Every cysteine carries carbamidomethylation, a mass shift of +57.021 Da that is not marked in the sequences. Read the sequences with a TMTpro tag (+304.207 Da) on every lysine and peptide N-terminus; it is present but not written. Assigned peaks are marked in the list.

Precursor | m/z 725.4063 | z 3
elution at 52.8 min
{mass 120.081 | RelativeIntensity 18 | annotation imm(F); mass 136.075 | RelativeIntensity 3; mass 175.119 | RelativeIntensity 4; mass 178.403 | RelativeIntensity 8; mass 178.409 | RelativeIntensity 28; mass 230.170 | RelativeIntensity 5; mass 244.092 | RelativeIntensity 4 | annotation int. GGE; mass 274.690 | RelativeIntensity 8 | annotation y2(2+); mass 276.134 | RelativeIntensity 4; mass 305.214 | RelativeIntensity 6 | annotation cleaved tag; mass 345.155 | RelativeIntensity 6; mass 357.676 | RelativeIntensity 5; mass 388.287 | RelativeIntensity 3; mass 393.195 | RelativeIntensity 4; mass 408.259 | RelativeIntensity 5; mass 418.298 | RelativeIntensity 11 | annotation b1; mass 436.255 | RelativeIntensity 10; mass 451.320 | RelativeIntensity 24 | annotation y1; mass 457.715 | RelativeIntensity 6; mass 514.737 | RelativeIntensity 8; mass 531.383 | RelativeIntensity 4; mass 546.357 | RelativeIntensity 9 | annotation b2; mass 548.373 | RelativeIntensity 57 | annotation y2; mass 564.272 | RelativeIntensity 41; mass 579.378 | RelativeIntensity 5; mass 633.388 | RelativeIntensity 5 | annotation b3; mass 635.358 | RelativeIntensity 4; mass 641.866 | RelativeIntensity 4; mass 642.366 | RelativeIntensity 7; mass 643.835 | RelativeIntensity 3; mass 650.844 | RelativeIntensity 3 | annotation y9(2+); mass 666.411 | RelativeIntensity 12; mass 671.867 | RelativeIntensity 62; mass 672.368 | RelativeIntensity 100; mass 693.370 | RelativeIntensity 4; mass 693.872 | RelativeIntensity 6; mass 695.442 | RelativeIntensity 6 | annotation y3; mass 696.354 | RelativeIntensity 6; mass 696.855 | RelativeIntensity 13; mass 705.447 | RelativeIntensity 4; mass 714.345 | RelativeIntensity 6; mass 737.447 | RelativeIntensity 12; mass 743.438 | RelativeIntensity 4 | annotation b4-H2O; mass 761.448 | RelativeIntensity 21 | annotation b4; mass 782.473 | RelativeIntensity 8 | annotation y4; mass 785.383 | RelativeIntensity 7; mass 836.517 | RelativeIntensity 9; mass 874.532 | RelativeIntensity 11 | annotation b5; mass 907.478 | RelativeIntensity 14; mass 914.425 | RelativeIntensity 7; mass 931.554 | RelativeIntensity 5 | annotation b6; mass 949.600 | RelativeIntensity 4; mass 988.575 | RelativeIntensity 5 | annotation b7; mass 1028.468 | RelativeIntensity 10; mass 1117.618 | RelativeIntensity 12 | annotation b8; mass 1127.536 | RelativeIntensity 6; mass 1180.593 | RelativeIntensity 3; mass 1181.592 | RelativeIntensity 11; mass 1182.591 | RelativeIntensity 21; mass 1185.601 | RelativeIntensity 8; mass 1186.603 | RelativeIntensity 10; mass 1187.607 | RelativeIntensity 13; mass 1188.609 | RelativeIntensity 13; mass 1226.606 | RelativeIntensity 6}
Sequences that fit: {"IQSQIGGEFQSFPK": "low, 50%", "LQSQIGGEFQSFPK": "low, 50%"}
Measured neutral mass: 2173.197 Da

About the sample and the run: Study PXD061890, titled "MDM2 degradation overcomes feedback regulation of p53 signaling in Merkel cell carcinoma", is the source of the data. Sample organism: Homo sapiens. The study tests whether degrading MDM2 (KTX-049, KT-253) activates p53 more potently than inhibiting it (DS-3032) in Merkel cell carcinoma. In this dataset, virus-positive MCC cell lines MKL-1 and WaGa were treated in triplicate with DMSO, KTX-049 or DS-3032 for 1 or 24 h. Their proteomes were profiled by TMT multiplexing, with each run being one fraction of a cell-line plex. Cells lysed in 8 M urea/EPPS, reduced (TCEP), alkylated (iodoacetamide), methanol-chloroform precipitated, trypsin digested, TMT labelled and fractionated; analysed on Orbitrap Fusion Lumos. Cleavage enzyme: trypsin. Acquired on Orbitrap Fusion Lumos with HCD.